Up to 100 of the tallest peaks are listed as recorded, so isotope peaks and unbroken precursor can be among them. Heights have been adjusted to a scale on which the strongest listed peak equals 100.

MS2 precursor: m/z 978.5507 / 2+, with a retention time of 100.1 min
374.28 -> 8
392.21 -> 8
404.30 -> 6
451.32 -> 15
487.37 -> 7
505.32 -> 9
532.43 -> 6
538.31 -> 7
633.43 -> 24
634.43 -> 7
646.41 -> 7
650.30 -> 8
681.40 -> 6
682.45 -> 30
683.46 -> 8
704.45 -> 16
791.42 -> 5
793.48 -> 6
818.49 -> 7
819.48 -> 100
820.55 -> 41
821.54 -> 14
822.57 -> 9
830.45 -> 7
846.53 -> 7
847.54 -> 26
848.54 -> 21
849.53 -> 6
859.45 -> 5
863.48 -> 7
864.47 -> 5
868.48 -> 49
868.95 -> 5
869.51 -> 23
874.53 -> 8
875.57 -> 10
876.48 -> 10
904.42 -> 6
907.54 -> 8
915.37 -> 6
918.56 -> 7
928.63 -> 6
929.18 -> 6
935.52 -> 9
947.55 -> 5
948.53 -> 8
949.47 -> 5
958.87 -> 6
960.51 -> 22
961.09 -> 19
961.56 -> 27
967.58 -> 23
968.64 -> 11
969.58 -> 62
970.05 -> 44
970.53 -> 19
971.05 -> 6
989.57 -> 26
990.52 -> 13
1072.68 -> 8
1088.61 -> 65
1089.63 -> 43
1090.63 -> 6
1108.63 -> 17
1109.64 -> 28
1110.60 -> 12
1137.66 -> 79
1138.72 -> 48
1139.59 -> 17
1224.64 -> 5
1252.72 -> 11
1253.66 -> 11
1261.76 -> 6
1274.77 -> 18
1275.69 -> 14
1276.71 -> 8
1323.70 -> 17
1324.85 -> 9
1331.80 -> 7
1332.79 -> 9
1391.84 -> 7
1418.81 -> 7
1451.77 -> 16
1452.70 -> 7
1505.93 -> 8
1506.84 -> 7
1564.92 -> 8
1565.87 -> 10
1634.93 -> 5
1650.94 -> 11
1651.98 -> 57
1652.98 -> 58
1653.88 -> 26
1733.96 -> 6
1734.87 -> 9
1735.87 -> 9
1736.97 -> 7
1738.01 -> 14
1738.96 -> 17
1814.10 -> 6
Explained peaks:
392.21 b1
451.32 y1
487.37 b2-H2O
505.32 b2
538.31 y2
633.43 b3
634.43 b3 13C
682.45 y4
683.46 y4 13C
704.45 b4
791.42 a5
819.48 b5
820.55 b5 13C
859.45 b6-NH3
868.48 y5
961.56 a7
967.58 y6
968.64 y6 13C
969.58 parent-H2O^2+
989.57 b7
990.52 b7 13C
1088.61 b8
1089.63 b8 13C
1137.66 y8
1138.72 y8 13C
1252.72 y9
1253.66 y9 13C
1274.77 b9
1275.69 b9 13C
1323.70 y10
1324.85 y10 13C
1331.80 b10
1418.81 b11
1451.77 y11
1452.70 y11 13C
1505.93 b12
1506.84 b12 13C
1564.92 y12
Best match: (+304.21)-SIQADGLVWGSSK(+304.21) [0.99]
Calculated mass: 1955.0937 Da | Mass error: -3.5 ppm | Intensity explained: 54% | Bond coverage: 11 of 12 | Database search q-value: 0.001 | Measured neutral mass: 1955.087 Da | Residues whose order the peaks leave open: G6-L7

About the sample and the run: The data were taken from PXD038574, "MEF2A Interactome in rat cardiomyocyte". The sample originates from Rattus norvegicus. Protease for the digest: trypsin. Fragmentation by CID; spectra measured on Orbitrap Fusion. Fragment m/z values are accurate only to about 0.5.